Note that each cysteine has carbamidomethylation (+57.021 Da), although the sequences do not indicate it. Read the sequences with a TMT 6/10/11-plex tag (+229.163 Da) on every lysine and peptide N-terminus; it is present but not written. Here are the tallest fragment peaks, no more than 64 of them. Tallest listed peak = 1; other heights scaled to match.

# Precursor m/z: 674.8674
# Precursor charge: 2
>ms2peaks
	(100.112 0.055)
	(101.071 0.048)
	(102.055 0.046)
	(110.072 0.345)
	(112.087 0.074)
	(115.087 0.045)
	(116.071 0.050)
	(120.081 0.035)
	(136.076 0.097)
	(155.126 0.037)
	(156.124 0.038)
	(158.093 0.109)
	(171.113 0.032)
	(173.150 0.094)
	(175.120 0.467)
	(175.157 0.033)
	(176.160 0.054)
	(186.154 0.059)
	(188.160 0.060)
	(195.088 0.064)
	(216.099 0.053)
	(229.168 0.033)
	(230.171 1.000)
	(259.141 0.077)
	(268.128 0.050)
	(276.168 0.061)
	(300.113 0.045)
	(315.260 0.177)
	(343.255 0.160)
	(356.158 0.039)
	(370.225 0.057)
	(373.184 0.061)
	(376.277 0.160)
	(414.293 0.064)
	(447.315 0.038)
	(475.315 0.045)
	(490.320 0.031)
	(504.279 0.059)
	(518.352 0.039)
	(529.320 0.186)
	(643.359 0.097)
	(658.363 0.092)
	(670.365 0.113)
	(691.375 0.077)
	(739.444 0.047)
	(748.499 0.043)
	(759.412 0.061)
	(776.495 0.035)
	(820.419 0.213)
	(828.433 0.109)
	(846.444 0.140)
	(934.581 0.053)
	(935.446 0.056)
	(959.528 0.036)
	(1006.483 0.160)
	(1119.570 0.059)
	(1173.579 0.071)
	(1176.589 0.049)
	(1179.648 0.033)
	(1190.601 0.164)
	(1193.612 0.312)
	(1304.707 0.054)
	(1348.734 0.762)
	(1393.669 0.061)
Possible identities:
* IADETSINTR (0.99)
PTMs: only the fixed ones; Formula: C53[13C]4H98N15[15N]O21; Calculated mass: 1347.7197 Da; Precursor mass error: +0.4 ppm; Matched intensity: 58%; Species: Homo sapiens; Neutral mass: 1347.720 Da
Peak assignments:
- imm E, 102.06
- imm R-17, 112.09
- y1-17, 158.09
- y1, 175.12
- intact tag, 230.17
- y2-17, 259.14
- y2, 276.17
- a1, 315.26
- b1, 343.26
- y3-17, 373.18
- b2, 414.29
- b3, 529.32
- b4, 658.36
- y6, 691.38
- b5, 759.41
- y7, 820.42
- b6-18, 828.43
- b6, 846.44
- y8, 935.45
- b7, 959.53
- y9, 1006.48
- p, 1348.73

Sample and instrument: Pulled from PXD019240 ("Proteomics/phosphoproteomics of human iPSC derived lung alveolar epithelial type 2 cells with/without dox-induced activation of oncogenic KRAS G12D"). Derived from Homo sapiens. Conditions of this sample: strain: iPSC line with NKX2-1 GFP and SFTPC tdTomato reporters; material: iPSC-derived alveolar epithelial type 2 cells; genotype: doxycycline-inducible KRAS G12D in AAVS1; extract: whole proteome; tmt mix: doxycycline vs vehicle. The digest was prepared with trypsin. Instrument for these spectra: Q Exactive HF-X. Fragment peaks have been charge-reduced to 1+ wherever their charge could be determined.